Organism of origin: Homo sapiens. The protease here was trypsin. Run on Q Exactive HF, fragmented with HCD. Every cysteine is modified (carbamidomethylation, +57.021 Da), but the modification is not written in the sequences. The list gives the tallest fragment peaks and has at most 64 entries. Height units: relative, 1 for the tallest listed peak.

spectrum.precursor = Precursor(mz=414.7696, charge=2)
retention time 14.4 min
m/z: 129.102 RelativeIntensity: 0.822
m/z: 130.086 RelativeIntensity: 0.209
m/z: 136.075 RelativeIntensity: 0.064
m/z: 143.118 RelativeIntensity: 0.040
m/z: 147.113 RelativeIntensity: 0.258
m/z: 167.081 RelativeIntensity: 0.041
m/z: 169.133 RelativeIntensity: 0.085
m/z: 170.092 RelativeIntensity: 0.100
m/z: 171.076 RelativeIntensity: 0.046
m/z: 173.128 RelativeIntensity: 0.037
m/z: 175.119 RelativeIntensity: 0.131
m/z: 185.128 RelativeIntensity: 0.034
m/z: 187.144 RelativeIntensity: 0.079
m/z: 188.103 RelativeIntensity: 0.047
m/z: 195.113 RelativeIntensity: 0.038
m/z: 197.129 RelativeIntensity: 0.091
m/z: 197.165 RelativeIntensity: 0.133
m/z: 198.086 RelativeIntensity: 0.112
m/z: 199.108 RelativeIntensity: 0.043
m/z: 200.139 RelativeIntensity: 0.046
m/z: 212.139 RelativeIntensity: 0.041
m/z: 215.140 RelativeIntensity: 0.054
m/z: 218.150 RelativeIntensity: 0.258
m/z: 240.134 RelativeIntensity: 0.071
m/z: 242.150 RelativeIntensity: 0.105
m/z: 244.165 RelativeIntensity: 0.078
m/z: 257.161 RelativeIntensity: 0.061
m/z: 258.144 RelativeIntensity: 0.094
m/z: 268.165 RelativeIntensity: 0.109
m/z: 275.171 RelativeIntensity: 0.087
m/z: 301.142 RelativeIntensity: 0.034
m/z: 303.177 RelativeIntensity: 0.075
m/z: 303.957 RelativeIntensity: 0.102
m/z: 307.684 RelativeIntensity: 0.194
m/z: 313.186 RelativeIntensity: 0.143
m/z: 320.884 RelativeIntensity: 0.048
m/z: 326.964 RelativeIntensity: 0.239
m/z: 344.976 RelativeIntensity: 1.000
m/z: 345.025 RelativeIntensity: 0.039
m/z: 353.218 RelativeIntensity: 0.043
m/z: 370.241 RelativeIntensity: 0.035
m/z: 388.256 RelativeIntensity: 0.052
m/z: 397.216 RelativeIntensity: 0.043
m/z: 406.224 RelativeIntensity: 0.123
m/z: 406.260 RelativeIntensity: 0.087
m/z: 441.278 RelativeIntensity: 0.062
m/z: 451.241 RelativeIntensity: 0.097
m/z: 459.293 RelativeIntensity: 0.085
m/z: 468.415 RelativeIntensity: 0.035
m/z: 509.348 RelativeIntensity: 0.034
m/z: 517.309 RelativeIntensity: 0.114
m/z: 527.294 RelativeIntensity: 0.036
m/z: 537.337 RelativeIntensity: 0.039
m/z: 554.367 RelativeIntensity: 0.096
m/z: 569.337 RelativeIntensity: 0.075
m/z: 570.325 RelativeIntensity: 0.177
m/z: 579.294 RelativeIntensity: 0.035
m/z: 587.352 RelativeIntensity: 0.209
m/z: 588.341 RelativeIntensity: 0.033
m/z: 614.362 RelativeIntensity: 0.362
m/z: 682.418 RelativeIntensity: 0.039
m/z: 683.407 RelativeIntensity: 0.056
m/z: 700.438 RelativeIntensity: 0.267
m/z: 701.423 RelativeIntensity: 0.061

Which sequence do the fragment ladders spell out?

Since the precursor at m/z 414.7696 has charge 2+, its neutral mass is 827.525 Da.

The y ions, taken from the C-terminus, build up from water plus a proton (19.018):
y1 147.113: +128.095 = K
y2 275.171: +128.058 = Q
y3 388.256: +113.085 = L/I
y4 459.293: +71.037 = A
y5 587.352: +128.059 = Q
y6 700.438: +113.086 = L/I
Step from the final y ion to the whole peptide (MH+): 128.09 = K

Reading from the N-terminal end, the b series starts at a proton (1.007):
b? 370.241: +369.234 = a stretch of undetermined residues
b? 441.278: +71.037 = A
b? 554.367: +113.089 = L/I
b? 682.418: +128.051 = Q
Last b ion to MH+ minus water: 128.10 = K

The peptide assignment is KIQALQK, for which the calculated mass is 827.523 Da. These steps cannot tell L from I.

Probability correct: 0.98
Fragment matches: y1-H2O = 129.102; y1-NH3 = 130.086; y1 = 147.113; b4-H2O²⁺ = 212.139; y2-H2O = 257.161; y2-NH3 = 258.144; y2 = 275.171; int(IQA) = 313.186; b3-NH3 = 353.218; b3 = 370.241; y3 = 388.256; precursor-NH3²⁺ = 406.260; b4 = 441.278; y4 = 459.293; b5-NH3 = 537.337; b5 = 554.367; y5-NH3 = 570.325; y5 = 587.352; b6 = 682.418; y6-NH3 = 683.407; y6 = 700.438